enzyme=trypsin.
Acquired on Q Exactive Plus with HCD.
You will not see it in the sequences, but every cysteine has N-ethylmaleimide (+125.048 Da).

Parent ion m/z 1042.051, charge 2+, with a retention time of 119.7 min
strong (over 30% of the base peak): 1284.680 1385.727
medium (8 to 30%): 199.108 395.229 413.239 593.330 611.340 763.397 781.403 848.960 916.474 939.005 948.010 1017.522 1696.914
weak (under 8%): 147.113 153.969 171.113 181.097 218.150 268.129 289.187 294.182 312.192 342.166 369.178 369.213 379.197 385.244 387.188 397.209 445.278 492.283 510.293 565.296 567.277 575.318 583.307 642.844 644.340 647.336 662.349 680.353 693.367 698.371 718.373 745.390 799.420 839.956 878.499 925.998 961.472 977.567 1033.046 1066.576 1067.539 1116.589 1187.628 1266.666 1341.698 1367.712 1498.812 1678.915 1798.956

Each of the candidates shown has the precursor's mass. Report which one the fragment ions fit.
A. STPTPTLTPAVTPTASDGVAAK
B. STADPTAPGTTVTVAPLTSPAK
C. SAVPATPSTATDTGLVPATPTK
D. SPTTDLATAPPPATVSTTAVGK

Candidate A, STPTPTLTPAVTPTASDGVAAK. Matching the b and y ions to the spectrum gives 22 for A, 3 for B, 1 for C and 4 for D.

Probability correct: 99%
Annotation:
147.113: y1
171.113: int(AV)
181.097: int(TP-H2O)
199.108: int(TP)
218.150: y2
268.129: b3-H2O
289.187: y3
294.182: int(PTL-H2O)
312.192: int(PTL)
369.178: b4-H2O
369.213: int(TPAV)
387.188: b4
397.209: int(TPTP)
413.239: int(TPTL)
445.278: y5
510.293: int(PTPTL)
567.277: b6-H2O
611.340: int(PTPTLT)
642.844: y14++
647.336: y7
693.367: y15++
698.371: b7
718.373: y8
781.403: b8-H2O
799.420: b8
839.956: y18-H2O++
848.960: y18++
916.474: y10
939.005: y20-H2O++
948.010: y20++
1017.522: y11
1033.046: precursor-H2O++
1066.576: b11
1116.589: y12
1187.628: y13
1266.666: y14-H2O
1284.680: y14
1367.712: y15-H2O
1385.727: y15
1498.812: y16
1678.915: y18-H2O
1696.914: y18